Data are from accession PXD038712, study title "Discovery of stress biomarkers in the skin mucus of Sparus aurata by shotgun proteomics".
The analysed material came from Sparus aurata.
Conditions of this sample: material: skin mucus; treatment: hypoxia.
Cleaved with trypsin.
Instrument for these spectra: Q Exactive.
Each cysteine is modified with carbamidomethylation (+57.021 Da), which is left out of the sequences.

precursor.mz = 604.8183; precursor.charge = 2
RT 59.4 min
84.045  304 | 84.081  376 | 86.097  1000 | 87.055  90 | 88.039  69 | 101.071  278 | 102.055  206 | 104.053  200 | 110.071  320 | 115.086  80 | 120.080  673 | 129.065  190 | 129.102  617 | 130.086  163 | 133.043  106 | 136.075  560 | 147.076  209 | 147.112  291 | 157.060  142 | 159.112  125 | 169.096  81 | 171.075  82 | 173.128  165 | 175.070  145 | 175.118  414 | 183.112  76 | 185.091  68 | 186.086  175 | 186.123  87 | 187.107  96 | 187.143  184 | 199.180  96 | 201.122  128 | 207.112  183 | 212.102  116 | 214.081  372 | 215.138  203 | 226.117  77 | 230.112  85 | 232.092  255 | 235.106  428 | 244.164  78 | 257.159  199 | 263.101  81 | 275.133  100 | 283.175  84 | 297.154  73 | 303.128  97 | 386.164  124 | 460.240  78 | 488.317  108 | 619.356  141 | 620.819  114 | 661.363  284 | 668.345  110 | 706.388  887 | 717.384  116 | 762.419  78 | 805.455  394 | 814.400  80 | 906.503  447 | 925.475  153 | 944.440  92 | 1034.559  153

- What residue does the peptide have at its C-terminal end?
  Arginine, i.e. R.

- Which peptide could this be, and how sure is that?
  SSGATVSMTVLR
Estimated confidence: 99%
Other candidates: none close

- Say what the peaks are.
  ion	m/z
imm. L/I	86.097
imm. M	104.053
a2	147.076
b2-18	157.060
b2	175.070
y1	175.118
int GAT-18	212.102
b3-18	214.081
int GAT	230.112
b3	232.092
a4	275.133
b4	303.128
b5-18	386.164
y4	488.317
y5	619.356
y6	706.388
y7	805.455
y8	906.503
y10	1034.559

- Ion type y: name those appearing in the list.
  y1, y4, y5, y6, y7, y8 and y10.

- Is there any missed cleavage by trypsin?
  It has none.

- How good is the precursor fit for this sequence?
  theoretical_mz=604.8188; error=-0.8 ppm.